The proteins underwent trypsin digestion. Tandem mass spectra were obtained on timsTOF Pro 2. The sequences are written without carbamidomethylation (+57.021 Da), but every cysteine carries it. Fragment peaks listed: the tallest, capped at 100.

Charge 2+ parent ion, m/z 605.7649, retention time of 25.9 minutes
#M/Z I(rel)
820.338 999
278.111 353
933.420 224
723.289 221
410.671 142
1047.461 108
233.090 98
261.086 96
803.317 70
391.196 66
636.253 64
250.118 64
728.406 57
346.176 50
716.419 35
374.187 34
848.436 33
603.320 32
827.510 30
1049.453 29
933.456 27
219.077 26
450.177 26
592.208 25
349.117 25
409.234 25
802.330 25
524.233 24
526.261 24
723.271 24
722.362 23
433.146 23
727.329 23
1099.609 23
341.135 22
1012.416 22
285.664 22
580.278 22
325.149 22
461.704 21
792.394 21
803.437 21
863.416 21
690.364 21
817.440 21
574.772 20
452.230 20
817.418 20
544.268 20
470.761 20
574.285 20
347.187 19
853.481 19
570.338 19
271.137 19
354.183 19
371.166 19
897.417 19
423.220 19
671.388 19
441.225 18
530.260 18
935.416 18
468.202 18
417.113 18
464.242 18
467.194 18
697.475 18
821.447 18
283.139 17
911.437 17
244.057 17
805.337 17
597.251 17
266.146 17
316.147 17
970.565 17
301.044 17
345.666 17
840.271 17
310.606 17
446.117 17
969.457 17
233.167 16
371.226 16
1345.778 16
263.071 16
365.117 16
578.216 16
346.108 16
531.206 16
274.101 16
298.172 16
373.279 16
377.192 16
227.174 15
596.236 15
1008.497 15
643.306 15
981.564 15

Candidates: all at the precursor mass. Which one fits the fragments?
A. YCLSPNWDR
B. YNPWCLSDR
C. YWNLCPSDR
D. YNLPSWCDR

The answer is D. A count of matched b and y ions gives 2 for A, 4 for B, 2 for C and 10 for D.

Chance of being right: 99%
Annotation:
250.118: a2
261.086: b2-NH3
278.111: b2
391.196: b3
410.671: y6++
433.146: y3-NH3
450.177: y3
524.233: y8++
597.251: precursor-NH3++
636.253: y4
723.289: y5
802.330: y6-H2O
803.317: y6-NH3
820.338: y6
933.420: y7
1047.461: y8